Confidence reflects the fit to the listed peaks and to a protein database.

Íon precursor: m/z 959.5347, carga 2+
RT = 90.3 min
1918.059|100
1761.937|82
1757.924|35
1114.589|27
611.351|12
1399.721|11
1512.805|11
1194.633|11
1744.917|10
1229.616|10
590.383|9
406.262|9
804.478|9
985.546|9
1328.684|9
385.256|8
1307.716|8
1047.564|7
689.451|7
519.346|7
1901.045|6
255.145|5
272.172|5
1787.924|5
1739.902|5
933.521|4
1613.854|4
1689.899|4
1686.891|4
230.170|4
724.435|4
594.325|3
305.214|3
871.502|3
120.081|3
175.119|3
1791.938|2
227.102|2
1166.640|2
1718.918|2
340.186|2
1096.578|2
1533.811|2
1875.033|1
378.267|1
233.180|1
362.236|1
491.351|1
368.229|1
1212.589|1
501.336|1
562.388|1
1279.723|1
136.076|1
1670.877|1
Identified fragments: 175.119 [y1 +R], 272.172 [y2 +P], 385.256 [y3 +L], 611.351 [y5 +PE], 724.435 [y6 +L], 871.502 [y7 +F], 985.546 [y8 +N], 1114.589 [y9 +E], 1229.616 [y10 +D], 1328.684 [y11 +V], 1399.721 [y12 +A], 1512.805 [y13 +L], 406.262 [b1 +[+304.2071]-T], 519.346 [b2 +L], 590.383 [b3 +A], 689.451 [b4 +V], 804.478 [b5 +D], 933.521 [b6 +E], 1047.564 [b7 +N], 1194.633 [b8 +F], 1307.716 [b9 +L], 1533.811 [b11 +PE], 255.145 [y2-17], 368.229 [y3-17], 594.325 [y5-17], 1096.578 [y9-18], 1212.589 [y10-17], 501.336 [b2-18], 378.267 [a1], 491.351 [a2], 562.388 [a3], 1166.640 [a8], 1279.723 [a9], 1918.059 [prec], 227.102 [PE internal], 340.186 [LPE internal], 120.081 [imm F], 305.214 [whole tag]
Potential peptides:
- [+304.2071]-TLAVDENFLPELPR (prob. 99%)
PTMs: a TMTpro tag on the N-terminus | Chemical formula: C81[13C]7H141N19[15N]2O26 | Error: +0.8 ppm | Bonds covered: 12 of 13 | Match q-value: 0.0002 | Stretches of unproven order: P10-E11

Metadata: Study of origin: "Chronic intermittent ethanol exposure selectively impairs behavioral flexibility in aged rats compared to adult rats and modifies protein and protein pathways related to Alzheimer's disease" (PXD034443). Source organism: Rattus norvegicus. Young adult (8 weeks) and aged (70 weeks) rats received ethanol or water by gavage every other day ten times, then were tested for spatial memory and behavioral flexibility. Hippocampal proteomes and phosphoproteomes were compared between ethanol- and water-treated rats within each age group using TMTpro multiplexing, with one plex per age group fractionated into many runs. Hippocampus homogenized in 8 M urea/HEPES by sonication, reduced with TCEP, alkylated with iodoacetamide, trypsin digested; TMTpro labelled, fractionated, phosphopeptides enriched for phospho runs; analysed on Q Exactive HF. The sample: material: hippocampus; time: young adult (8 weeks old at start); tmt mix: ethanol gavage and water gavage rats; fraction: 24. Enzyme: trypsin. Acquisition instrument: Q Exactive HF.